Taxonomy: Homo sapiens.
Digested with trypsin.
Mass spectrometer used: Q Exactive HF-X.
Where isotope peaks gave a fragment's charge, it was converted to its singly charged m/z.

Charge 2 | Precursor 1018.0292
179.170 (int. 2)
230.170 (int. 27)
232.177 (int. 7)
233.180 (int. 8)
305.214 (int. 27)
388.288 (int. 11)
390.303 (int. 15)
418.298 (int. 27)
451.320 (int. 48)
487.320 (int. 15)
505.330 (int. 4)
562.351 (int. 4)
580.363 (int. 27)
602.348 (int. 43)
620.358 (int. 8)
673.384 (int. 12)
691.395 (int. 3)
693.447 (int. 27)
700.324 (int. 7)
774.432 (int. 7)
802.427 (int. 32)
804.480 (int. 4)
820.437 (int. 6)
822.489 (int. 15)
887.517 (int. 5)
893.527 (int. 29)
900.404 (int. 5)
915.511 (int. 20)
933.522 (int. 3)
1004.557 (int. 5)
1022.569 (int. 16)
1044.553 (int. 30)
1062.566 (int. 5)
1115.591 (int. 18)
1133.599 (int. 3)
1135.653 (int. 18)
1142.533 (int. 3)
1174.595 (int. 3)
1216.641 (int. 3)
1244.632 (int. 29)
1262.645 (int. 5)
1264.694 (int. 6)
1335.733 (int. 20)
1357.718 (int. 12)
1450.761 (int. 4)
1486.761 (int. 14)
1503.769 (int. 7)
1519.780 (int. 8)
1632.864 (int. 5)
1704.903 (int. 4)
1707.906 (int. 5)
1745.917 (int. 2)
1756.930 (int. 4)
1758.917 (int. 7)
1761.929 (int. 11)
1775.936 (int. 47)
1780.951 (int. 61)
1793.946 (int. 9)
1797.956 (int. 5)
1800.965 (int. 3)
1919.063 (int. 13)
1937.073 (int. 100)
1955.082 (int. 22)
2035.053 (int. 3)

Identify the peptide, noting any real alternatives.
[+304.2071]-IS[+79.9663]DAELEAELEK[+304.2071] (prob. 99%)

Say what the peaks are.
305.214 tag ion, 390.303 a1+, 418.298 b1+, 451.320 y1+, 487.320 b2-H3PO4+, 562.351 y2-H2O+, 580.363 y2+, 602.348 b3-H3PO4+, 673.384 b4-H3PO4+, 693.447 y3+, 700.324 b3+, 802.427 b5-H3PO4+, 804.480 y4-H2O+, 822.489 y4+, 893.527 y5+, 900.404 b5+, 915.511 b6-H3PO4+, 1004.557 y6-H2O+, 1022.569 y6+, 1044.553 b7-H3PO4+, 1115.591 b8-H3PO4+, 1135.653 y7+, 1142.533 b7+, 1244.632 b9-H3PO4+, 1264.694 y8+, 1335.733 y9+, 1357.718 b10-H3PO4+, 1450.761 y10+, 1486.761 b11-H3PO4+, 1519.780 y11-H3PO4+, 2035.053 prec+

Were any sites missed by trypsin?
No.

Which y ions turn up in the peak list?
y1, y2, y3, y4, y5, y6, y7, y8, y9 and y10.